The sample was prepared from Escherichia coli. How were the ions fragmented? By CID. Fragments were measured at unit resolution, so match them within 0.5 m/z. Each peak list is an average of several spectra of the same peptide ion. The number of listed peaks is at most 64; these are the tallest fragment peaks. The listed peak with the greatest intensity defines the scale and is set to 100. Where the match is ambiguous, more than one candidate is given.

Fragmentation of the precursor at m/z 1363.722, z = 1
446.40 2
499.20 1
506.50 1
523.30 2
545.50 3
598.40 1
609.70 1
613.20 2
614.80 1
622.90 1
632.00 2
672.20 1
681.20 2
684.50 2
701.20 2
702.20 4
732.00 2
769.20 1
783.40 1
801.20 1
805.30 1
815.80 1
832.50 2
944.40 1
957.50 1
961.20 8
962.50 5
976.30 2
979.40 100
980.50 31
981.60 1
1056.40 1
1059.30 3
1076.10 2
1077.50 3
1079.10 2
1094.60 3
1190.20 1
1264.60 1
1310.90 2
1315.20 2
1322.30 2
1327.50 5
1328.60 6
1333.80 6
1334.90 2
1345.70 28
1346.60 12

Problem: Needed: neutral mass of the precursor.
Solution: Multiplying (m/z − 1.00728) by 1 gives a neutral mass of 1362.715 Da.

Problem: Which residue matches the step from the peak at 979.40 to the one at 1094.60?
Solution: The spacing of 115.20 matches aspartate (D), whose residue mass is 115.03.

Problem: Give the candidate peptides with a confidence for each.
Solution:
1) VVADFLSSVGVDR (secure)

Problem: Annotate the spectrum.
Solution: y9 979.40 | y10 1094.60 | precursor-H2O 1345.70 | y9 M+1 980.50

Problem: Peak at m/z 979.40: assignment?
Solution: m/z 979.40 is assigned as y9, that is, the last 9 residues (FLSSVGVDR), charge 1+.

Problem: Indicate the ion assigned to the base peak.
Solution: Ion y9 is the peak at m/z 979.40: the last 9 residues (FLSSVGVDR), charge 1+.